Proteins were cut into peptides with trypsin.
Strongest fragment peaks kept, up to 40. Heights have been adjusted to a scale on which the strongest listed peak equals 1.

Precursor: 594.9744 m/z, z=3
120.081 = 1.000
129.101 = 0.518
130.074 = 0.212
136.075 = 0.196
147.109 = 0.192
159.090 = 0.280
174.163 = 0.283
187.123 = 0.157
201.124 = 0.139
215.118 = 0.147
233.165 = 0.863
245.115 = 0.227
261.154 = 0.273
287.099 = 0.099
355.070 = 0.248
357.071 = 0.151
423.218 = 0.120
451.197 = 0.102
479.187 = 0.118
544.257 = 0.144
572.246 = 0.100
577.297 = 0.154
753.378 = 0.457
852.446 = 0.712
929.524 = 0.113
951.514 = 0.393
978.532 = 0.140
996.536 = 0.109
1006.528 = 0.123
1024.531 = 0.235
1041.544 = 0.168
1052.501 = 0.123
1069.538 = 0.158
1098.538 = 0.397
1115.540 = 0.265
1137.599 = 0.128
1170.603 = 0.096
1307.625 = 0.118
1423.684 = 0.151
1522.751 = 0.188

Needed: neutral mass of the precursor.
A neutral mass of 1781.901 Da follows from (m/z − 1.00728) × 3.

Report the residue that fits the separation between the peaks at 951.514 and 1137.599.
The spacing comes out at 186.085. That corresponds to tryptophan (W), residue mass 186.079.

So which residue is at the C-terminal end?
That is lysine (K).

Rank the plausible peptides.
FIVDGNWVVSDKFEK
P(correct): 99%
Runners-up: -

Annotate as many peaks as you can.
120.081 is imm. F; 129.101 is y1-H2O; 159.090 is imm. W; 233.165 is a2; 287.099 is internal DGN; 753.378 is y6; 852.446 is y7; 951.514 is y8; 1137.599 is y9; 1423.684 is y12; 1522.751 is y13

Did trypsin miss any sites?
Missed sites: 1, after K12.

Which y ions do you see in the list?
y6, y7, y8, y9, y12 and y13.